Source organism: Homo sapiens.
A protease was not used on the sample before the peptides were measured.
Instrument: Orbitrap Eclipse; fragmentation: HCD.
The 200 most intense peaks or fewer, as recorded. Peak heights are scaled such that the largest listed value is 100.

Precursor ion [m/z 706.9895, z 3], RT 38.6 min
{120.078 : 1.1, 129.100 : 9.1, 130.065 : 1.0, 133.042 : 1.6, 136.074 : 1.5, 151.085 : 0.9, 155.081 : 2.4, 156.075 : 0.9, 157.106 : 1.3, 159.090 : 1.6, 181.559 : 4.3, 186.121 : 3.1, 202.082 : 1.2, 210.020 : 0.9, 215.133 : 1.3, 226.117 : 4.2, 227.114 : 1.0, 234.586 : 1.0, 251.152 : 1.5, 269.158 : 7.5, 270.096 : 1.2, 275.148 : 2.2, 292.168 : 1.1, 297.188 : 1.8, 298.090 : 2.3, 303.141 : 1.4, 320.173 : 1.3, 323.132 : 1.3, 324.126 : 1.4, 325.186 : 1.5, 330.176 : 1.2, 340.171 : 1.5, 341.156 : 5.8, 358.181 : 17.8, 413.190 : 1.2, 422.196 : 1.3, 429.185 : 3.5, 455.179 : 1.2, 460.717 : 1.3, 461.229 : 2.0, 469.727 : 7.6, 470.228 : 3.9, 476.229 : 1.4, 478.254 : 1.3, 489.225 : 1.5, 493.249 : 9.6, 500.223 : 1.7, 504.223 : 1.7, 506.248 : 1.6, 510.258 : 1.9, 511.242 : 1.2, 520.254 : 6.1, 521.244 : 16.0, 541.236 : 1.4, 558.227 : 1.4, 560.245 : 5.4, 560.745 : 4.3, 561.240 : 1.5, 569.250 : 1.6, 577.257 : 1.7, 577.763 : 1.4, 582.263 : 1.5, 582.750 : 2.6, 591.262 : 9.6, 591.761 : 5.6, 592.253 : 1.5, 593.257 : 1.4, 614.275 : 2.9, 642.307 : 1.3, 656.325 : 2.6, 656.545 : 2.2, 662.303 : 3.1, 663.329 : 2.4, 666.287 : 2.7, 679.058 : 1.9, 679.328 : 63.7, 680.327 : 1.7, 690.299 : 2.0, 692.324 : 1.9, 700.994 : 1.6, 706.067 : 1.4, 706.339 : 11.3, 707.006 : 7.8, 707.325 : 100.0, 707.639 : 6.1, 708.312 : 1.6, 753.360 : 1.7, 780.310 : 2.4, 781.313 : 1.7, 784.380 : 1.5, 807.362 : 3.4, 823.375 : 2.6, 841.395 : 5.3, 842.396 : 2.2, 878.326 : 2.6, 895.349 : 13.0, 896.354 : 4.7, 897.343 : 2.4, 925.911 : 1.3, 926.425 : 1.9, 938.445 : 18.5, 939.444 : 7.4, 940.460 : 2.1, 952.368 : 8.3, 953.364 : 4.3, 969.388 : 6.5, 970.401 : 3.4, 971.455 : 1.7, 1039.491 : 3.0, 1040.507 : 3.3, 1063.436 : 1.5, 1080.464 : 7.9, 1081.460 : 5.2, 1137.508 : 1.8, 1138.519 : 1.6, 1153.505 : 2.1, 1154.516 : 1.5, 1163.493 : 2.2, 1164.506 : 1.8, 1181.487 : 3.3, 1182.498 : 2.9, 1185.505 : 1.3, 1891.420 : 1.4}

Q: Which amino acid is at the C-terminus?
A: That is leucine or isoleucine (L/I).

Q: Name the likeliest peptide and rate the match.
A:
- RYWC[Carbamidomethyl]NDGKTPGAVNAC[Carbamidomethyl]HL	0.99

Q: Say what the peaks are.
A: immonium C(cam) = 133.04 | immonium Y = 136.07 | immonium W = 159.09 | int. PGA = 226.12 | y2-H2O = 251.15 | y2 = 269.16 | b2-NH3 = 303.14 | b2 = 320.17 | int. PGAV = 325.19 | y3 = 429.19 | y9²⁺ = 469.73 | y9²⁺ iso1 = 470.23 | a3 = 478.25 | b3-NH3 = 489.23 | y4 = 500.22 | b3 = 506.25 | y10-H2O²⁺ = 511.24 | y10²⁺ = 520.25 | b9-H2O²⁺ = 582.26 | b9-NH3²⁺ = 582.75 | b9²⁺ = 591.26 | b9²⁺ iso1 = 591.76 | y5 = 614.28 | b4 = 666.29 | p-H2O³⁺ = 700.99 | b13²⁺ = 753.36 | b5 = 780.31 | b5 iso1 = 781.31 | y7 = 784.38 | y15²⁺ = 807.36 | y8 = 841.40 | y8 iso1 = 842.40 | b6-NH3 = 878.33 | b6 = 895.35 | b6 iso1 = 896.35 | b16²⁺ = 925.91 | y9 = 938.45 | y9 iso1 = 939.44 | b7 = 952.37 | b7 iso1 = 953.36 | y10 = 1039.49 | b8-NH3 = 1063.44 | b8 = 1080.46 | b8 iso1 = 1081.46 | b9-H2O = 1163.49 | b9-H2O iso1 = 1164.51

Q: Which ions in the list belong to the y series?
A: y2, y3, y4, y5, y7, y8, y9, y10 and y15.

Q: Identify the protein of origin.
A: Lysozyme C (LYZ, P61626), residues 80 to 97.

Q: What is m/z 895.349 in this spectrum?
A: The peak at m/z 895.349 belongs to b6, i.e. the first 6 residues (RYWCND), charge 1+.